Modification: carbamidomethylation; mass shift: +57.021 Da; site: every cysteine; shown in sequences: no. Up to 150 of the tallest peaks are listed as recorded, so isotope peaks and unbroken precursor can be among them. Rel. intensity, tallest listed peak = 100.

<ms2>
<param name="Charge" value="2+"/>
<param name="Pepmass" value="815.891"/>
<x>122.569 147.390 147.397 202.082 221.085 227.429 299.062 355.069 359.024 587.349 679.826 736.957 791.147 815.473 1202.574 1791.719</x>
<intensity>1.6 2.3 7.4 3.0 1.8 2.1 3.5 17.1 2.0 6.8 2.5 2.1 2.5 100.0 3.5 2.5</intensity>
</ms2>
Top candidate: NSNIIVDTHDDM(+15.99)LK [about even]
Neutral mass: 1629.767 Da
Marked peaks: 202.082 b2; 1202.574 y10

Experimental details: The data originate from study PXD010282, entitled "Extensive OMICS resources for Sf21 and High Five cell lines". The study covers Spodoptera frugiperda and Trichoplusia ni. Experimental condition: strain: High Five; material: cells; extract: tryptic peptides, high pH reversed-phase prefractionated; method: MaxQuant Andromeda peak list, HCD FTMS. Proteolysis: trypsin. The peak lists were processed by MaxQuant, which moves fragments of known charge to their 1+ m/z.